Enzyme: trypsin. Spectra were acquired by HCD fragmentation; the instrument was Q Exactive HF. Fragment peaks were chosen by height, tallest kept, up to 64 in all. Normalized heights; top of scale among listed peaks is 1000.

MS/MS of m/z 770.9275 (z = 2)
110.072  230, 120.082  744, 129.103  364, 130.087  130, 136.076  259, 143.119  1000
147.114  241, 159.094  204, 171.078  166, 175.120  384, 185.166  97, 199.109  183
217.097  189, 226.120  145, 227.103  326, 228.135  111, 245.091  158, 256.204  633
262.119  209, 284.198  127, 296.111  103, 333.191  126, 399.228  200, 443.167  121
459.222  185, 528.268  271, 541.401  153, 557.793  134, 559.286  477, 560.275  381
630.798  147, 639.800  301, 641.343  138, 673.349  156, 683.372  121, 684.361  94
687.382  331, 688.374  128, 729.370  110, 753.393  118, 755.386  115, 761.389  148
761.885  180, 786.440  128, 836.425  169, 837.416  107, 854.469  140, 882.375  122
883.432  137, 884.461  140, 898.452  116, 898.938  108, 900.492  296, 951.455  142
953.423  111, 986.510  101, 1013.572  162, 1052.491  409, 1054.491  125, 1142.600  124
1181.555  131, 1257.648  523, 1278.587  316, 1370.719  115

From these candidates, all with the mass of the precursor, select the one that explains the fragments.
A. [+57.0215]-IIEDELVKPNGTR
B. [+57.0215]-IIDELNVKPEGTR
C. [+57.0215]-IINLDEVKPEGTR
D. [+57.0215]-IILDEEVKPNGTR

Option B: [+57.0215]-IIDELNVKPEGTR. Counting the matched b and y ions gives 7 for A, 16 for B, 10 for C and 7 for D.

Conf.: good
Peak labels: 143.119 is a1+, 175.120 is y1+, 256.204 is a2+, 284.198 is b2+, 333.191 is y3+, 399.228 is b3+, 528.268 is b4+, 559.286 is y5+, 641.343 is b5+, 687.382 is y6+, 755.386 is b6+, 786.440 is y7+, 854.469 is b7+, 900.492 is y8+, 1013.572 is y9+, 1142.600 is y10+, 1257.648 is y11+, 1370.719 is y12+